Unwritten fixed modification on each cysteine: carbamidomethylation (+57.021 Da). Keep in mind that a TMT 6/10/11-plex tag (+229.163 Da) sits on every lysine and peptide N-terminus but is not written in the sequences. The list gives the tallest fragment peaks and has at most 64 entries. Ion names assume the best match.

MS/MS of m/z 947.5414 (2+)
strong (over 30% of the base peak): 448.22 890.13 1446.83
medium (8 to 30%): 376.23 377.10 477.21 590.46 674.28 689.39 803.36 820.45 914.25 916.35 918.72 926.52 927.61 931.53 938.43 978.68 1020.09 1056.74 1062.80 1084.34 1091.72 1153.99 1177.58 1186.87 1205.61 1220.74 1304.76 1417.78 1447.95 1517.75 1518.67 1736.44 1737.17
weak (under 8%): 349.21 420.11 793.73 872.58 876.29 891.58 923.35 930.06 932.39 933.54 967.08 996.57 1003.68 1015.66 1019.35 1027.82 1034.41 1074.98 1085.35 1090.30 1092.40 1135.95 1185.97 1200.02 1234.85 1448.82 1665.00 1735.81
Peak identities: 376.23 [y1 +K], 477.21 [y2 +T], 590.46 [y3 +L], 689.39 [y4 +V], 820.45 [y5 +M], 891.58 [y6 +A], 978.68 [y7 +S], 1091.72 [y8 +I], 1220.74 [y9 +E], 1446.83 [y11 +PE], 1517.75 [y12 +A], 377.10 [b1 +F], 448.22 [b2 +A], 674.28 [b4 +PE], 803.36 [b5 +E], 916.35 [b6 +I], 1003.68 [b7 +S], 1205.61 [b9 +AM], 1304.76 [b10 +V], 1417.78 [b11 +L], 349.21 [a1], 420.11 [a2], 1177.58 [a9], 938.43 [parent-H2O²⁺], 1447.95 [y11 M+1]
Peptide: FAPEEISAMVLTK, 99%
PTMs: only the fixed ones; Formula: C81[13C]8H146N16[15N]2O24S; Theoretical neutral mass: 1893.0687 Da; Precursor mass error: -0.2 ppm; Bond coverage: 11 of 12; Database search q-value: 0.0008; Protein: Endoplasmic reticulum chaperone BiP (HSPA5, P11021); Protein positions: 140-152; Protein's organism: Homo sapiens

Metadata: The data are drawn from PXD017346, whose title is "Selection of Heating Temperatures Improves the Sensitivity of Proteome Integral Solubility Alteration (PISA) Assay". Derived from Homo sapiens. The sample: material: cell line lysate. Protein cleavage by trypsin. Mass spectrometer: Orbitrap Fusion. Fragmentation method: CID. Low-resolution MS/MS; allow 0.5 m/z on fragment masses.